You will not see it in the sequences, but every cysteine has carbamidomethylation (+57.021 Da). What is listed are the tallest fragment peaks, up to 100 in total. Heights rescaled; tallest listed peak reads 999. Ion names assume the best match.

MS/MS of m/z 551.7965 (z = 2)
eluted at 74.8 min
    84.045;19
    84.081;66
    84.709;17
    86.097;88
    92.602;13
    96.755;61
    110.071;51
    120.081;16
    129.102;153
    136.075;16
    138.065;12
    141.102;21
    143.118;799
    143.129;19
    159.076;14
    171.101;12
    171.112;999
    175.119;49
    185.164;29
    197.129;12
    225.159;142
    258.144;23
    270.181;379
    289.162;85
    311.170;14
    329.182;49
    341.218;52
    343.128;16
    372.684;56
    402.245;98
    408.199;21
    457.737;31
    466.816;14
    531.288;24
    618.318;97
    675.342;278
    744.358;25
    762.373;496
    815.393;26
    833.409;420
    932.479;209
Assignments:
175.119 y1+
289.162 y3+
402.245 y4+
531.288 y5+
618.318 y6+
675.342 y7+
762.373 y8+
833.409 y9+
932.479 y10+
171.112 b2+
270.181 b3+
341.218 b4+
744.358 y8-H2O+
372.684 y8-H2O++
815.393 y9-H2O+
408.199 y9-H2O++
457.737 y10-H2O++
143.118 a2+
159.076 int(AS)
258.144 int(VAS)
84.045 immonium E-H2O
86.097 immonium L/I
Assignment: AVVASGSELGGR [99%]
Elemental formula: C45H79N15O17; Calculated mass: 1101.5778 Da; Precursor error: +0.6 ppm; Bond coverage: 9 of 11; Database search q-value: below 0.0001; Source protein: Adenylate kinase (TRIADDRAFT_50996, B3SA53); Location: 56-67; Measured neutral mass: 1101.578 Da; Order taken from the database: A1-V2

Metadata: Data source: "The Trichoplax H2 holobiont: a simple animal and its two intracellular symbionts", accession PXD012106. Sample from Trichoplax sp. H2. The sample: material: whole animals. Protease: trypsin. Tandem mass spectra were obtained on Q Exactive by means of HCD fragmentation.